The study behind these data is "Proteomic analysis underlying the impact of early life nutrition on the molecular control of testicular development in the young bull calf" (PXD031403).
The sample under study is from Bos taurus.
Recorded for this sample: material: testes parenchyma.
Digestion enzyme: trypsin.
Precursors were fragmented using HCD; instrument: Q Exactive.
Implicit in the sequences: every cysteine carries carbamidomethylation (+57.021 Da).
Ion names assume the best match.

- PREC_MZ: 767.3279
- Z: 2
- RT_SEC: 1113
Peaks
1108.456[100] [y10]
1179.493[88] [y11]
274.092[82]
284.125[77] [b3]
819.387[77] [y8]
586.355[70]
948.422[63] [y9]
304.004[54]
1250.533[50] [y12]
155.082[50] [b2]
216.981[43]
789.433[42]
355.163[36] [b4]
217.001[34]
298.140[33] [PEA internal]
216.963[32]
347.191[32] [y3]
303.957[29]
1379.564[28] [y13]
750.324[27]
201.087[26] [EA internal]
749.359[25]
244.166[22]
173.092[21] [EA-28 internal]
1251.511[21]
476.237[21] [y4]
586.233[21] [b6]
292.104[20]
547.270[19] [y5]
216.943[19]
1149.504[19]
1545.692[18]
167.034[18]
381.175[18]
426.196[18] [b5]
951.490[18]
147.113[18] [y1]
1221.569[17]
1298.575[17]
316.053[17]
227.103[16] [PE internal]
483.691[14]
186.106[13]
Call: GPEAACEGSQAEAEK
Conf.: confident, 99%
Elemental formula: C60H96N18O27S
Theoretical neutral mass: 1532.6413 Da
Error: -0.0 ppm
Matched intensity: 53%
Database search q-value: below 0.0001
Taxon: Bos taurus